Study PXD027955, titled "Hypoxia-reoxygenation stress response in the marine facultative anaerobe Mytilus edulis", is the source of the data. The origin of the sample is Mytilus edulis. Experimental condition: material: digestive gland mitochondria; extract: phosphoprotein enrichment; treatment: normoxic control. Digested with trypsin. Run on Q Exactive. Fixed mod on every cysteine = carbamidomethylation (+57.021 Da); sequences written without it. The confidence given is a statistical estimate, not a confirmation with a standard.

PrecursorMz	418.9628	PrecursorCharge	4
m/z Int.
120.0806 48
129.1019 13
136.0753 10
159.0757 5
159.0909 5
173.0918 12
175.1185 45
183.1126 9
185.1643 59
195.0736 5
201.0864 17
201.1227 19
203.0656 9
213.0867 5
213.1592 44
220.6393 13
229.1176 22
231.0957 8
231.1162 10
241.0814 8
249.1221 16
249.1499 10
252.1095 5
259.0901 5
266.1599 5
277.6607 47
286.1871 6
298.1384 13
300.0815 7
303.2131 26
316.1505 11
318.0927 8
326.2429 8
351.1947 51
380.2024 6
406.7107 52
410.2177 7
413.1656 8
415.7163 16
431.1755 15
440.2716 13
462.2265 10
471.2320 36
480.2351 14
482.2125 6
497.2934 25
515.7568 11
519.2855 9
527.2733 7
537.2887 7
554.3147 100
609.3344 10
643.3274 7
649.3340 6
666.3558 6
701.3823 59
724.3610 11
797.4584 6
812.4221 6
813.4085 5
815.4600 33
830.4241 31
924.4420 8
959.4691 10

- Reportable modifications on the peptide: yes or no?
  The answer is no.

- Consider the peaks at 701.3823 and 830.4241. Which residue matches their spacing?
  The residue mass of glutamate (E) is 129.0426, which matches the gap of 129.0418.

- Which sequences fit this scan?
  1. LVLDSDAEEFGGHKR (near certain)

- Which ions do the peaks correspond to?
  120.08: immonium F, 173.09: int(AE-CO), 175.12: y1, 185.16: a2, 201.09: int(AE), 201.12: int(LD-CO), 203.07: int(DS), 213.16: b2, 220.64: y3 2+, 229.12: int(LD), 231.10: int(EE-CO), 241.08: int(EE-H2O), 249.15: y4 2+, 252.11: int(GGH), 259.09: int(EE), 266.16: int(HK), 277.66: y5 2+, 286.19: y2-NH3, 298.14: int(LDS-H2O), 300.08: int(DSD-H2O), 303.21: y2, 316.15: int(LDS), 318.09: int(DSD), 326.24: b3, 351.19: y6 2+, 380.20: int(GGHK), 406.71: y7-H2O 2+, 415.72: y7 2+, 431.18: int(LDSD), 440.27: y3, 471.23: y8-H2O 2+, 480.24: y8 2+, 497.29: y4, 515.76: y9 2+, 537.29: y5-NH3, 554.31: y5, 643.33: b6, 701.38: y6, 830.42: y7, 959.47: y8

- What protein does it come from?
  1,4-alpha-glucan branching enzyme (MEDL_23370, A0A8S3RKR2), residues 637 to 651.

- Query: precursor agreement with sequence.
  Calc. m/z 418.9627, error +0.3 ppm.

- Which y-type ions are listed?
  y1, y2, y3, y4, y5, y6, y7, y8 and y9.